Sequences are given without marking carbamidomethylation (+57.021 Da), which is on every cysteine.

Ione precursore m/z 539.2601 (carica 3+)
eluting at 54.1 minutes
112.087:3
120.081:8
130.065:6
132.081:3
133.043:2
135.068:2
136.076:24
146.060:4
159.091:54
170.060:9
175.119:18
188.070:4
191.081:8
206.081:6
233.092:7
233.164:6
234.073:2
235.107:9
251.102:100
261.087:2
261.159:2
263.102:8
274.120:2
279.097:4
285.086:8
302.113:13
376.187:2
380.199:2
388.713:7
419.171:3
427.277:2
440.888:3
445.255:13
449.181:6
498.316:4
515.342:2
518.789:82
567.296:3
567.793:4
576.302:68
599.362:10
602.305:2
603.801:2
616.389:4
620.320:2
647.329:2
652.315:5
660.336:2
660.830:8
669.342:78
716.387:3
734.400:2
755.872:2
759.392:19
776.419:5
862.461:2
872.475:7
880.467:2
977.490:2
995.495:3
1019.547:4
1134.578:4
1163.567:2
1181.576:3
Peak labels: 175.119 -> y1, 515.342 -> y4, 616.389 -> y5, 776.419 -> y6, 388.713 -> y6^2+, 445.255 -> y7^2+, 518.789 -> y8^2+, 576.302 -> y9^2+, 669.342 -> y10^2+, 279.097 -> b2, 427.277 -> y3-NH3, 498.316 -> y4-NH3, 599.362 -> y5-NH3, 759.392 -> y6-NH3, 380.199 -> y6-NH3^2+, 872.475 -> y7-NH3, 1019.547 -> y8-NH3, 1134.578 -> y9-NH3, 567.296 -> y9-H2O^2+, 567.793 -> y9-NH3^2+, 660.336 -> y10-H2O^2+, 660.830 -> y10-NH3^2+, 261.087 -> b2-H2O, 251.102 -> a2, 233.164 -> FL-CO internal, 235.107 -> DF-CO internal, 261.159 -> FL internal, 263.102 -> DF internal, 274.120 -> LC internal, 302.113 -> WD internal, 376.187 -> DFL internal, 449.181 -> WDF internal, 112.087 -> imm R-NH3, 120.081 -> imm F, 133.043 -> imm C(cam), 136.076 -> imm Y, 159.091 -> imm W
Interpretation: DYWDFLCTALRR
Reliability: firm
Mods: only the fixed ones; Formula: C73H106N20O20S; Theoretical neutral mass: 1614.7613 Da; Mass error: -1.7 ppm; Matched intensity: 86%; Bond coverage: 8 of 11; Stretches of unproven order: D1-Y2, A9-R11

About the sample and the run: Sample conditions: run type: standard. The peptide ions were fragmented by HCD. No biological sample was used; the peptides were synthesised.